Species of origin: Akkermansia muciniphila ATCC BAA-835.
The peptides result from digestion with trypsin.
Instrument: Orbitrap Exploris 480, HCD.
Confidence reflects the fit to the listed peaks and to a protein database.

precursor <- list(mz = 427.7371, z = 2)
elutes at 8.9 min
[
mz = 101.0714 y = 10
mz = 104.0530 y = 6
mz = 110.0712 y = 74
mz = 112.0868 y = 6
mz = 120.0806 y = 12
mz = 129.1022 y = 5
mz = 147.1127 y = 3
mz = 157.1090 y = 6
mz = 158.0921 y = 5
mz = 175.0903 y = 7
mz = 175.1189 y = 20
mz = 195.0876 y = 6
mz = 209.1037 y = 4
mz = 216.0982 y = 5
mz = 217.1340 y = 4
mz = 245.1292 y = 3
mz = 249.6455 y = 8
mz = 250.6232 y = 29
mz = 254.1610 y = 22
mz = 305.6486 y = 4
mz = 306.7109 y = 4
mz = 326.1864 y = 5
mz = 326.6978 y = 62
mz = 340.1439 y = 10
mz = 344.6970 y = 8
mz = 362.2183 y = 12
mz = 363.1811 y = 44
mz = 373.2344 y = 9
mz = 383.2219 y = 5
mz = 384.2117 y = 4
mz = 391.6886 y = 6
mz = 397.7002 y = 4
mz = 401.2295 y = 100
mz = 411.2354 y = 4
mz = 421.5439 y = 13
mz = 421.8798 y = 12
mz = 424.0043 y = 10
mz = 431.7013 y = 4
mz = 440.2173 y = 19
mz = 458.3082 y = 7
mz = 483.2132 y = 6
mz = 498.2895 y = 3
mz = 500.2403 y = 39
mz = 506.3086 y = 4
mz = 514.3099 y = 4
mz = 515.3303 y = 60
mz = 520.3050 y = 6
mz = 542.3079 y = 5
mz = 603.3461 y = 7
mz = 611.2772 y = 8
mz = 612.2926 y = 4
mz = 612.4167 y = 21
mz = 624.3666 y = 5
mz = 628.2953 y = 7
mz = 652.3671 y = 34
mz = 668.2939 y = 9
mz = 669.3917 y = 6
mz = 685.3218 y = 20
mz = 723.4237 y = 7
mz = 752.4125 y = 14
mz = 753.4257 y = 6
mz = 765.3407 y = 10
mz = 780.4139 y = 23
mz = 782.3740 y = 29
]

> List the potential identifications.
MAHGIVAR (99%)

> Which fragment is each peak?
110.07 imm. H, 326.70 y6 2+, 515.33 y5, 175.12 y1, 362.22 y7 2+, 340.14 b3, 723.42 y7, 458.31 y4, 175.09 a2, 104.05 imm. M, 157.11 y1-H2O, 112.09 imm. R-NH3, 158.09 y1-NH3
Likely co-fragmented peptide: RPFPPGQHGMR [z=3] - 254.16 b2, 363.18 y3, 401.23 b3, 500.24 y4, 628.30 y5, 685.32 y6, 780.41 b7, 782.37 y7